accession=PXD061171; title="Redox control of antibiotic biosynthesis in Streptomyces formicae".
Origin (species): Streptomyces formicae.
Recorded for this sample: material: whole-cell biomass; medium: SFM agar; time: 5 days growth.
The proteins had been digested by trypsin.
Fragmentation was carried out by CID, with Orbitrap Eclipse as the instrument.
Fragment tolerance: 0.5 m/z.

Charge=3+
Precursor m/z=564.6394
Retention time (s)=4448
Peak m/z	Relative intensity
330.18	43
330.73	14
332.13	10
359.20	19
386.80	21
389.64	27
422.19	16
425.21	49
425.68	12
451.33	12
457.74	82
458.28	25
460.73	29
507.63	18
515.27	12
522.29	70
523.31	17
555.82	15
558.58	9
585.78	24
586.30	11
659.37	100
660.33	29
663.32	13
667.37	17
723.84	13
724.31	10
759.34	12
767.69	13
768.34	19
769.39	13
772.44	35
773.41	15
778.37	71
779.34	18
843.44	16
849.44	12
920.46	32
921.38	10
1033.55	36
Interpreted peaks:
  330.18 y5²⁺
  359.20 y3
  386.80 y6²⁺
  422.19 y7²⁺
  425.21 b6²⁺
  457.74 y8²⁺
  460.73 b7²⁺
  515.27 y9²⁺
  522.29 y4
  523.31 y4 iso1
  555.82 y10-H2O²⁺
  558.58 parent-H2O³⁺
  585.78 b9²⁺
  659.37 y5
  660.33 y5 iso1
  663.32 b4
  667.37 b10²⁺
  723.84 b11²⁺
  759.34 b12²⁺
  772.44 y6
  773.41 y6 iso1
  778.37 b5
  779.34 b5 iso1
  843.44 y7
  849.44 b6
  920.46 b7
  921.38 b7 iso1
  1033.55 b8
Top hit: (+304.21)-GSDVDAALHYLAR
Certainty: 0.99
Modified residues: a TMTpro tag on the N-terminus
Chemical formula: C68[13C]7H119N19[15N]2O23
Monoisotopic mass: 1690.8963 Da
Precursor error: +0.0 ppm
Intensity explained: 82%
Bond coverage: 9 of 12
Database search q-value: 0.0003
Precursor neutral mass: 1690.896 Da
Residues whose order the peaks leave open: G1-V4